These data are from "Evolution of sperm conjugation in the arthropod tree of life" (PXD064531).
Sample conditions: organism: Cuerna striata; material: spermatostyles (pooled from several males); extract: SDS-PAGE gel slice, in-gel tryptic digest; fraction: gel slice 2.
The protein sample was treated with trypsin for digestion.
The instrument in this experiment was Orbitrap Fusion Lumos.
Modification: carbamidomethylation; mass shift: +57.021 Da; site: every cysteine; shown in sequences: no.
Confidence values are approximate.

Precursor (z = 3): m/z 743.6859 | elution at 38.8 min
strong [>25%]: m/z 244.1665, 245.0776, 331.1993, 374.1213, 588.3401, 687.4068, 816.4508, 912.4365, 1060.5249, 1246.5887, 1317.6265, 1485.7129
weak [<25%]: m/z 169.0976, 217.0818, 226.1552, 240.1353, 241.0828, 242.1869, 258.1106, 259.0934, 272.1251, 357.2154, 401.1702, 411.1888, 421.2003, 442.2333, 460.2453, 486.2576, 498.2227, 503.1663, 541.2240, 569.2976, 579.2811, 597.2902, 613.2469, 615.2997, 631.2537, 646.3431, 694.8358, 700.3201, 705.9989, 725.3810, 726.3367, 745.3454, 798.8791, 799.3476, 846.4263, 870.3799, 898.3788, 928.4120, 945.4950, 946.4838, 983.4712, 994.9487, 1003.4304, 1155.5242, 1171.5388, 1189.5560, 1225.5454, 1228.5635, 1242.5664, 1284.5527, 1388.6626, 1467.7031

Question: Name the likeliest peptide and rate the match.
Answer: LKDEEEPAAGEDEEVKESPK
Conf.: 0.99
Other candidates: none found

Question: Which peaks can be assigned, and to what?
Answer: 169.0976 (internal PA), 217.0818 (internal ES), 226.1552 (y(2)-18), 240.1353 (internal PAA), 241.0828 (internal EE-18), 242.1869 (b(2)), 244.1665 (y(2)), 245.0776 (internal DE), 258.1106 (internal AGE), 259.0934 (internal EE), 331.1993 (y(3)), 357.2154 (b(3)), 374.1213 (internal DEE), 421.2003 (b(7)^2+), 442.2333 (y(4)-18), 460.2453 (y(4)), 486.2576 (b(4)), 503.1663 (internal DEEE), 541.2240 (internal PAAGED), 588.3401 (y(5)), 597.2902 (b(5)-18), 615.2997 (b(5)), 687.4068 (y(6)), 694.8358 (y(13)^2+), 705.9989 (y(19)^3+), 726.3367 (b(6)-18), 798.8791 (y(15)-18^2+), 816.4508 (y(7)), 912.4365 (b(8)), 928.4120 (y(17)-17^2+), 945.4950 (y(8)), 983.4712 (b(9)), 1060.5249 (y(9)), 1189.5560 (y(10)), 1228.5635 (y(11)-18), 1246.5887 (y(11)), 1284.5527 (b(12)), 1317.6265 (y(12)), 1388.6626 (y(13)), 1467.7031 (y(14)-18), 1485.7129 (y(14))